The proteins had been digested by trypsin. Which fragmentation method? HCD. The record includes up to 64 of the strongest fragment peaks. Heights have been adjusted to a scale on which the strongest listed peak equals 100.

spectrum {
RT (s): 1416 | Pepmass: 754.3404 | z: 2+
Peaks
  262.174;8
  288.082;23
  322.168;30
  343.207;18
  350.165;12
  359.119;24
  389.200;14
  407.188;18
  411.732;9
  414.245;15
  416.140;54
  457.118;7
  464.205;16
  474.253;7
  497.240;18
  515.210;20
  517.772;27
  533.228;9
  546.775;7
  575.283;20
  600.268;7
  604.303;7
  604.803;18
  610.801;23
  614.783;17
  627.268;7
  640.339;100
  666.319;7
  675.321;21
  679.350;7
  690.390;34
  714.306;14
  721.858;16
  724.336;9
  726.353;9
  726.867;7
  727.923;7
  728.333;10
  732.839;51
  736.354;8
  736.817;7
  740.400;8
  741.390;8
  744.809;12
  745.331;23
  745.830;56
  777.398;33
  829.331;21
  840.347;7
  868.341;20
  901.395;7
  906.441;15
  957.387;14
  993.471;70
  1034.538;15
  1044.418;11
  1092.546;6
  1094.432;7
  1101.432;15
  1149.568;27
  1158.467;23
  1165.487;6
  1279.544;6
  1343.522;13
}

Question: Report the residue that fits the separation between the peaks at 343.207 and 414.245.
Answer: That is a gap of 71.038, so it matches alanine (A) (residue mass 71.037).

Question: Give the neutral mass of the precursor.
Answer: M = (m/z − 1.00728) × 2 = 1506.666 Da.

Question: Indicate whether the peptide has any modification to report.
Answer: Yes, it is modified: carbamylation on the N-terminus.

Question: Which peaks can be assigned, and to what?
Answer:
ion	m/z
y3+ +PAR	343.207
y4+ +A	414.245
y6+ +PE	640.339
y7+ +H	777.398
y7++	389.200
y8+ +E	906.441
y9+ +S	993.471
y9++	497.240
y10+ +V	1092.546
y10++	546.775
y11+ +G	1149.568
y11++	575.283
y12++ +A	610.801
y13++ +E	675.321
b2+ +[+43.0058]-DE	288.082
b3+ +A	359.119
b4+ +G	416.140
b5+ +V	515.210
b8+ +SEH	868.341
b10+ +PE	1094.432
y13-H2O++	666.319
a8+	840.347
precursor-H2O++	745.331
precursor-NH3++	745.830

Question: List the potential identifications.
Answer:
1. [+43.0058]-DEAGVSEHPEAPAR (secure)

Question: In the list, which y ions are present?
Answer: y3, y4, y6, y7, y8, y9, y10, y11, y12 and y13.

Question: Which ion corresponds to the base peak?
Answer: m/z: 640.339 | Ion: y6+ | Description: the last 6 residues (PEAPAR), charge 1+

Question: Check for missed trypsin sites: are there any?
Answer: It has none.

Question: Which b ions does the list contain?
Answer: b2, b3, b4, b5, b8 and b10.